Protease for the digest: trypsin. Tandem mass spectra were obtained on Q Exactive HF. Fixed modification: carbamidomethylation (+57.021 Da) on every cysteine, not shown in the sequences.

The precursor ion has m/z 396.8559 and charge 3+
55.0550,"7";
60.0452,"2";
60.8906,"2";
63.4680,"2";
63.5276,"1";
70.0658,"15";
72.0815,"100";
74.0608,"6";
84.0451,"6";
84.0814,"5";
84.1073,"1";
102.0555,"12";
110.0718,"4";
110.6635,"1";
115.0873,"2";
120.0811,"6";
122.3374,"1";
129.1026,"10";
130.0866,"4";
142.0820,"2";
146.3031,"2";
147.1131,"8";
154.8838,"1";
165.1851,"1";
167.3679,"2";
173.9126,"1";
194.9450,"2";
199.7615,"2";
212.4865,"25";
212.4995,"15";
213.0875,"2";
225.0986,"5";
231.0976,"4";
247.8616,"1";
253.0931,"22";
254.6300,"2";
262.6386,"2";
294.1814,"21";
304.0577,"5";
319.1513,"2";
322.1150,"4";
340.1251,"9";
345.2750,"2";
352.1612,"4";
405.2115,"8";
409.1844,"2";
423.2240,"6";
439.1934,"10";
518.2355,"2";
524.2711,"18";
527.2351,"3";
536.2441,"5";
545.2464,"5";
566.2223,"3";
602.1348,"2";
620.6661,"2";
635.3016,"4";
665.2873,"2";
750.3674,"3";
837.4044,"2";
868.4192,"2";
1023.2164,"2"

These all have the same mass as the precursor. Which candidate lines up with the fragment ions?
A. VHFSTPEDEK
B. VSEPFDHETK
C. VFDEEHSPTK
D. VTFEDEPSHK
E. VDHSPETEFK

Candidate E. How many b and y ions match? 3 for A, 3 for B, 3 for C, 3 for D and 13 for E.

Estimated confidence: secure, 99%
Ion assignments: 147.11 [y1]; 74.06 [y1++]; 294.18 [y2]; 423.22 [y3]; 524.27 [y4]; 262.64 [y4++]; 750.37 [y6]; 837.40 [y7]; 545.25 [y9++]; 352.16 [b3]; 439.19 [b4]; 536.24 [b5]; 665.29 [b6]; 129.10 [y1-H2O]; 130.09 [y1-NH3]; 405.21 [y3-H2O]; 635.30 [y5-H2O]; 518.24 [b5-H2O]; 213.09 [internal-ET-H2O]; 225.10 [internal-HS]; 231.10 [internal-ET]; 253.09 [internal-DH]; 322.12 [internal-DHS-H2O]; 340.13 [internal-DHS]; 60.05 [immonium S]; 70.07 [immonium P]; 72.08 [immonium V]; 84.05 [immonium E-H2O]; 84.08 [immonium K-NH3]; 102.06 [immonium E]; 110.07 [immonium H]; 120.08 [immonium F]